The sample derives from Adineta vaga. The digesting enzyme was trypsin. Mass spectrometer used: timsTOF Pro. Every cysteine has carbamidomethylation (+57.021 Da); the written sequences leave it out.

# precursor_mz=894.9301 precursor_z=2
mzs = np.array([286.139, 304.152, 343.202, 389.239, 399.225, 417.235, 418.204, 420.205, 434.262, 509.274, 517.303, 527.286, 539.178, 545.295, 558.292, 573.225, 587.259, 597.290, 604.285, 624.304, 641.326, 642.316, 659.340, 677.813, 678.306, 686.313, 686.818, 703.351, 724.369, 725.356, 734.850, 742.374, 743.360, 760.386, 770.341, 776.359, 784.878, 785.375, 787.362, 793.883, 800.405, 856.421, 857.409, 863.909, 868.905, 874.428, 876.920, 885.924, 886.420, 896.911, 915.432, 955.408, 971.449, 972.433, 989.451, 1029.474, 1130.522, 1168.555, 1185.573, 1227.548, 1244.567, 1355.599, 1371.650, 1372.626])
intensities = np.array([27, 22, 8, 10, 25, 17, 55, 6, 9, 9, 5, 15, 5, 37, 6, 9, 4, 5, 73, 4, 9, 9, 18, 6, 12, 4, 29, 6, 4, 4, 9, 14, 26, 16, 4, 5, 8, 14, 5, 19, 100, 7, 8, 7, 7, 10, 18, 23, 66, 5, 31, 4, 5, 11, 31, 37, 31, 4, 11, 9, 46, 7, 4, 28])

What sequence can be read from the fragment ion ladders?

Precursor at m/z 894.9301 and 2+, hence neutral mass 1787.846 Da.

From a start of water plus a proton (19.018), the y ions read from the C-terminal end:
y 418.204: +399.186 = an unread stretch
y 604.285: +186.081 = W
y 703.351: +99.066 = V
y 800.405: +97.054 = P
y 915.432: +115.027 = D
y 1029.474: +114.042 = N
y 1130.522: +101.048 = T
y 1244.567: +114.045 = N
y 1372.626: +128.059 = Q
Delta mass, final y ion to intact peptide (MH+): 416.23 = an unread stretch

b ladder, read from the N-terminal end, beginning with a proton (1.007):
b 304.152: +303.145 = a gap (could be M(+15.99) + R, in either order)
b 417.235: +113.083 = L/I
b 545.295: +128.060 = Q
b 659.340: +114.045 = N
b 760.386: +101.046 = T
b 874.428: +114.042 = N
b 989.451: +115.023 = D
b 1185.573: +196.122 = a gap (could be P + V, in either order)
b 1371.650: +186.077 = W
Mass difference, last b ion to MH+ minus H2O: 399.19 = an unread stretch

Reading, N- to C-terminus: [303.145]LQNTNDPVW[399.186] (unresolved stretches are given as masses). Leu and Ile weigh the same, so both are written L.

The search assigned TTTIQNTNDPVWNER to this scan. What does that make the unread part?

Gap 303.145 -> TTT (303.143)
Gap 399.186 -> NER (399.187)
Calculated mass 1787.844 Da; observed 1787.846 Da.

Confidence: 0.99
Fragment assignments: {"y3": 418.204, "y4": 604.285, "y5": 703.351, "y6": 800.405, "y7": 915.432, "y8": 1029.474, "y9": 1130.522, "y10": 1244.567, "y11": 1372.626, "y11^2+": 686.818, "y12^2+": 743.360, "y13^2+": 793.883, "b3": 304.152, "b4": 417.235, "b5": 545.295, "b6": 659.340, "b7": 760.386, "b8": 874.428, "b9": 989.451, "b11": 1185.573, "b12": 1371.650, "y4-17": 587.259, "y10-17": 1227.548, "y11-17": 1355.599, "y11-18^2+": 677.813, "y11-17^2+": 678.306, "y12-17^2+": 734.850, "y13-18^2+": 784.878, "y13-17^2+": 785.375, "b3-18": 286.139, "b4-18": 399.225, "b5-18": 527.286, "b6-18": 641.326, "b6-17": 642.316, "b7-18": 742.374, "b8-18": 856.421, "b8-17": 857.409, "b9-18": 971.449, "b9-17": 972.433, "b11-17": 1168.555, "a4": 389.239, "a5": 517.303, "parent-18^2+": 885.924, "parent-17^2+": 886.420}